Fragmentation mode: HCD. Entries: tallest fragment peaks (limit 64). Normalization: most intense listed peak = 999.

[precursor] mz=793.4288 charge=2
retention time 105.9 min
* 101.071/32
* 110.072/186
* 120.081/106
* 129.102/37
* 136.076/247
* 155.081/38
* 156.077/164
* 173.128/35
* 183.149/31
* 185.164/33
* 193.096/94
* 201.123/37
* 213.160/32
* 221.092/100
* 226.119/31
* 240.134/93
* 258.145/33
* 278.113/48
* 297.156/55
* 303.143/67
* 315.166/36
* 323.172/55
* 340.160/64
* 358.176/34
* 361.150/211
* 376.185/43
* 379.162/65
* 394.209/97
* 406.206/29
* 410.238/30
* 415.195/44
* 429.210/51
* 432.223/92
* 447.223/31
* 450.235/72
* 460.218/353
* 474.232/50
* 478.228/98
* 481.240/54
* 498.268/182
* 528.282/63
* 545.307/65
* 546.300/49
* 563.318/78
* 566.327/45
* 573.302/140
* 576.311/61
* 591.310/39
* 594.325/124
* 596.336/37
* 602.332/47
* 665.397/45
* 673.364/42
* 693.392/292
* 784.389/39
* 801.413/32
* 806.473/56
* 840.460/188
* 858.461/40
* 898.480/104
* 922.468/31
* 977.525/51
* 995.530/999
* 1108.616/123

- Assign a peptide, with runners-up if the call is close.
  GYGTVIPPQASLVFH (0.99)

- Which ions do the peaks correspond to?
  156.077: y1, 303.143: y2, 602.332: y5, 673.364: y6, 801.413: y7, 898.480: y8, 995.530: y9, 498.268: y9^2+, 1108.616: y10, 221.092: b2, 278.113: b3, 379.162: b4, 478.228: b5, 591.310: b6, 784.389: y7-17, 977.525: y9-18, 546.300: y10-17^2+, 361.150: b4-18, 460.218: b5-18, 573.302: b6-18, 193.096: a2, 450.235: a5, 563.318: a6, 173.128: int TV-28, 185.164: int VI-28, 201.123: int TV, 213.160: int VI, 226.119: int PQ, 240.134: int GTV-18, 258.145: int GTV, 297.156: int PQA, 323.172: int PPQ, 394.209: int PPQA, 481.240: int PPQAS, 594.325: int PPQASL, 596.336: int PQASLV, 101.071: imm Q, 110.072: imm H, 120.081: imm F, 136.076: imm Y

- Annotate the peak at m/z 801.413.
  m/z 801.413 = y7; the last 7 residues (QASLVFH), charge 1+.

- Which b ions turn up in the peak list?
  b2, b3, b4, b5 and b6.